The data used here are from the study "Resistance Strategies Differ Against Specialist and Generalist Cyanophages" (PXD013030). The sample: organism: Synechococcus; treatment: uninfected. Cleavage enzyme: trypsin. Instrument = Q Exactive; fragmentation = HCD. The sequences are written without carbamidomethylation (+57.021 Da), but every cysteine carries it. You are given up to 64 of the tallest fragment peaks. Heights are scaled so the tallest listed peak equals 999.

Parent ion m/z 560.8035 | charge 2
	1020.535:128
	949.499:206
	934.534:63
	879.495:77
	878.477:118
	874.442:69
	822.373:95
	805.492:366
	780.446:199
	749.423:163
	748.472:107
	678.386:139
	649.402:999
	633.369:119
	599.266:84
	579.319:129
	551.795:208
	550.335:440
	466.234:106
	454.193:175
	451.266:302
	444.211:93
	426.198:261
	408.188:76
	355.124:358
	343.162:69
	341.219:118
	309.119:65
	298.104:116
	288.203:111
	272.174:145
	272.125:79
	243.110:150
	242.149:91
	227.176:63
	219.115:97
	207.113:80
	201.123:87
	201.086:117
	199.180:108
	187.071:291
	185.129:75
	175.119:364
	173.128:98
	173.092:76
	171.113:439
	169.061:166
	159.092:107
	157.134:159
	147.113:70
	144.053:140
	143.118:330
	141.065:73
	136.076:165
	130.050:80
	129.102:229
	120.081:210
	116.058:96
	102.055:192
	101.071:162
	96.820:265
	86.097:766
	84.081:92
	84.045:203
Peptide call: EGEGVVVYLR
Match confidence: 99%
Competing matches: none in contention
Mods: none | Calculated mass: 1119.5924 Da | Error: +0.0 ppm | Matched intensity: 48% | Cleavages seen: 8 of 9
Annotation: 649.402 is y5; 86.097 is immonium L/I; 550.335 is y4; 805.492 is y7; 175.119 is y1; 355.124 is b4-18; 451.266 is y3; 187.071 is b2; 551.795 is precursor-18^2; 84.045 is immonium E-18; 102.055 is a1; 454.193 is b5-18; 169.061 is b2-18; 136.076 is immonium Y; 298.104 is b3-18; 288.203 is y2; 748.472 is y6; 343.162 is internal-GEGV; 934.534 is y8